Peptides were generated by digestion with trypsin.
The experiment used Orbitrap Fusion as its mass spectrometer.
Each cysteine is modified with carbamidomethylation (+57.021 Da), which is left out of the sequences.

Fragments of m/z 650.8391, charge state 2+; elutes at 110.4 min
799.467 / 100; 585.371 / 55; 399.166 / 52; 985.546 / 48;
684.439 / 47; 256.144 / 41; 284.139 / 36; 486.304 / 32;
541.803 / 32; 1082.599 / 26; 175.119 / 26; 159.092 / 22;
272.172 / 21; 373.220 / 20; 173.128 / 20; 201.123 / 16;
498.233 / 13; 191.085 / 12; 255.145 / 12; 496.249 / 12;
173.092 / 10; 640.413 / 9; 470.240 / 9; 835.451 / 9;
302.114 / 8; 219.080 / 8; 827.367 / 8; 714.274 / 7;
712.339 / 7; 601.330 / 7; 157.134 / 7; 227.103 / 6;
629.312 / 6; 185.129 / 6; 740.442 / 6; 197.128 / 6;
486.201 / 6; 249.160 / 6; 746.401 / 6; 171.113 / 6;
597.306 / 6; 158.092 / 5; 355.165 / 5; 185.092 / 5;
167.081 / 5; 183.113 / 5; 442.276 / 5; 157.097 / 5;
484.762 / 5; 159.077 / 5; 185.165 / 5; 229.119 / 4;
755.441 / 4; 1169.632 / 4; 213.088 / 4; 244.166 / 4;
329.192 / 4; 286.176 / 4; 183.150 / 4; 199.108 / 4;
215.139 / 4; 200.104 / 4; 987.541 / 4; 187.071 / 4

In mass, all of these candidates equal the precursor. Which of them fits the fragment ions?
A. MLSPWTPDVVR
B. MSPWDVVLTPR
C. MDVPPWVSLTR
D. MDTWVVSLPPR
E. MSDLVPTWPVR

The answer is MSPWDVVLTPR, option B.

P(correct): 0.99
Marked peaks: SP-CO internal 157.10; y1-NH3 158.09; imm. W 159.09; SP-H2O internal 167.08; TP-CO internal 171.11; y1 175.12; SP internal 185.09; a2 191.09; LT-H2O internal 197.13; TP internal 199.11; LT internal 215.14; b2 219.08; y2-NH3 255.15; PW-CO internal 256.14; y2 272.17; PW internal 284.14; WD internal 302.11; y3 373.22; PWD internal 399.17; y8-NH3²⁺ 484.76; SPWD internal 486.20; y4 486.30; PWDV internal 498.23; y9²⁺ 541.80; y5 585.37; PWDVV internal 597.31; y6 684.44; y7 799.47; y8 985.55; y9 1082.60; y10 1169.63